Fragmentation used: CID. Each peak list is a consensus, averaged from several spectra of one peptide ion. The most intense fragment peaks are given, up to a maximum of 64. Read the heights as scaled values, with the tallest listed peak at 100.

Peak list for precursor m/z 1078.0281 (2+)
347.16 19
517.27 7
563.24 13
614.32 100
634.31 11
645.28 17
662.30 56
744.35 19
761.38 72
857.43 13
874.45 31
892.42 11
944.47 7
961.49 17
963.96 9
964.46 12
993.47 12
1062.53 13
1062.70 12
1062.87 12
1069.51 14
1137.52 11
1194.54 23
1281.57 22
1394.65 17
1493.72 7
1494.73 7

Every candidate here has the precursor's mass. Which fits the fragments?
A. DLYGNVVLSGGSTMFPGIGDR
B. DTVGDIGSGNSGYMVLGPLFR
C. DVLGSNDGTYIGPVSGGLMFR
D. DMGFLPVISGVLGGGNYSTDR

A.

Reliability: almost certain, 99%
Peak identities:
  347.16 y(3)+
  517.27 y(5)+
  563.24 b(5)+
  614.32 y(6)+
  634.31 a(6)+
  645.28 b(6)-NH3+
  662.30 b(6)+
  744.35 b(7)-NH3+
  761.38 b(7)+
  857.43 b(8)-NH3+
  874.45 b(8)+
  892.42 y(8)+
  961.49 b(9)+
  963.96 y(19)++
  964.46 y(19)++ 13C
  993.47 y(9)+
  1069.51 precursor-NH3++
  1137.52 y(11)+
  1194.54 y(12)+
  1281.57 y(13)+
  1394.65 b(14)+
  1493.72 y(15)+
  1494.73 y(15)+ 13C